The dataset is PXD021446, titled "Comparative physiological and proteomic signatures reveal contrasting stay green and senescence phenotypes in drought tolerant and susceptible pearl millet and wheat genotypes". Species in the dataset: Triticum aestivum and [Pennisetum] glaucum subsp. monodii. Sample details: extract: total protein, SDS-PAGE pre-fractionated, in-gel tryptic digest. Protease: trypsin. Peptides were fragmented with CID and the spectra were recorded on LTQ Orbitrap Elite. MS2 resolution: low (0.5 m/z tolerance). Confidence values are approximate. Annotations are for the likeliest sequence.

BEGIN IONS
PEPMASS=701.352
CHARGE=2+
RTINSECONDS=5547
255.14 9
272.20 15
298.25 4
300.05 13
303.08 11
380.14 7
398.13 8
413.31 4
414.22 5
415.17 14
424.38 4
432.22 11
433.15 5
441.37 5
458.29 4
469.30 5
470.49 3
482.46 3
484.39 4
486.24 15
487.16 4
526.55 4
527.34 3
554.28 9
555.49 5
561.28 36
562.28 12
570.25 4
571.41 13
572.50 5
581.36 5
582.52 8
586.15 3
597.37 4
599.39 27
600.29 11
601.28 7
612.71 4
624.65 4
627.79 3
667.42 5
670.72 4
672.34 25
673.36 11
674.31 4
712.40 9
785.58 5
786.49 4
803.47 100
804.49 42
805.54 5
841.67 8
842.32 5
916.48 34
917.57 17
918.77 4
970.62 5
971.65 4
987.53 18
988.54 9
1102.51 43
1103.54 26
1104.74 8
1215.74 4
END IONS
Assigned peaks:
y_2 +QR: 303.08
y_3 +E: 432.22
y_4 +E: 561.28
y_6 +LE: 803.47
y_7 +L: 916.48
y_8 +A: 987.53
y_9 +D: 1102.51
y_10 +L: 1215.74
b_2 +WL: 300.05
b_3 +D: 415.17
b_4 +A: 486.24
b_5 +L: 599.39
b_6 +L: 712.40
y_3-H2O: 414.22
y_5-H2O: 672.34
b_5-H2O: 581.36
a_2: 272.20
a_4: 458.29
b_4 13C: 487.16
y_4 13C: 562.28
b_5 13C: 600.29
y_5-H2O 13C: 673.36
y_6 13C: 804.49
y_7 13C: 917.57
y_8 13C: 988.54
y_9 13C: 1103.54
Best match: WLDALLEEEQR, 99%
Theoretical neutral mass: 1400.6936 Da; Matched intensity: 72%; Bonds covered: 9 of 10; Measured neutral mass: 1400.689 Da; Order not fixed by the main ion series: Q10-R11